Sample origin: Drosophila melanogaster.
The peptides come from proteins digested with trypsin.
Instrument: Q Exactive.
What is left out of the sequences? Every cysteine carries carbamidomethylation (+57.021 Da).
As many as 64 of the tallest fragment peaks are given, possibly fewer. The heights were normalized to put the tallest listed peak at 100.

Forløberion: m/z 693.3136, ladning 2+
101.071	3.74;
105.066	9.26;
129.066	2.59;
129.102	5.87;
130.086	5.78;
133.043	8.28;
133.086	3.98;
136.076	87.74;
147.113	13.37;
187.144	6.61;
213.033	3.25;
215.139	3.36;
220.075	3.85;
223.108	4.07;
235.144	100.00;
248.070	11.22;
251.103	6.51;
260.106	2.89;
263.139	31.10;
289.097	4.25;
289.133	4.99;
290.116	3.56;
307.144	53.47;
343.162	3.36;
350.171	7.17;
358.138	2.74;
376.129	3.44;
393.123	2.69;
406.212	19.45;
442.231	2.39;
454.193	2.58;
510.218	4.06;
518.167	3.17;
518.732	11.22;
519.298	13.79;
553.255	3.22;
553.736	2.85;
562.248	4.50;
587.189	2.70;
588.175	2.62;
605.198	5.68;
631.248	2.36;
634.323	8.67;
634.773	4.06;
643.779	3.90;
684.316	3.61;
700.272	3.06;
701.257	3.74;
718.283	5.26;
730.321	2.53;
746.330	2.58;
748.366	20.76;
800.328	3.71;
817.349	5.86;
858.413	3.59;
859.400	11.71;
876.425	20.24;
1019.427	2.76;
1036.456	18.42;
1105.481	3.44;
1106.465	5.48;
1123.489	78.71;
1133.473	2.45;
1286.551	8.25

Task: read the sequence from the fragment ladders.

Precursor m/z = 693.3136, charge = 2+, neutral mass = 1384.613 Da.

y ions read from the C-terminal end; the starting point is water plus a proton (19.018):
y1 147.113: +128.095 = K
y2 307.144: +160.031 = C(+57.02)
y3 406.212: +99.068 = V
y4 519.298: +113.086 = L/I
y5 634.323: +115.025 = D
y6 748.366: +114.043 = N
y7 876.425: +128.059 = Q
y8 1036.456: +160.031 = C(+57.02)
y9 1123.489: +87.033 = S
y10 1286.551: +163.062 = Y
End of the y ladder to MH+: 99.07 = V

b series (read from the N-terminus; start 1.007, a proton):
b2 263.139: +262.132 = a gap (could be V + Y, in either order)
b3 350.171: +87.032 = S

The peptide VYSCQNDLVCK is the match, with a theoretical mass of 1384.612 Da. Telling L from I takes more than these masses.

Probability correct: 99%
Fragment assignments: 101.071: immonium Q, 129.102: y1-18, 130.086: y1-17, 133.043: immonium C(cam), 136.076: immonium Y, 147.113: y1, 220.075: internal SC-28, 223.108: internal YS-28, 235.144: a2, 248.070: internal SC, 251.103: internal YS, 260.106: internal VC, 263.139: b2, 289.097: internal CQ, 289.133: y2-18, 290.116: y2-17, 307.144: y2, 343.162: internal NDL, 350.171: b3, 358.138: internal QND, 376.129: internal SCQ, 406.212: y3, 442.231: internal NDLV, 510.218: y8-17(2+), 518.167: internal CQND, 518.732: y8(2+), 519.298: y4, 553.736: y9-17(2+), 562.248: y9(2+), 634.323: y5, 634.773: y10-18(2+), 643.779: y10(2+), 748.366: y6, 858.413: y7-18, 859.400: y7-17, 876.425: y7, 1019.427: y8-17, 1036.456: y8, 1105.481: y9-18, 1106.465: y9-17, 1123.489: y9, 1286.551: y10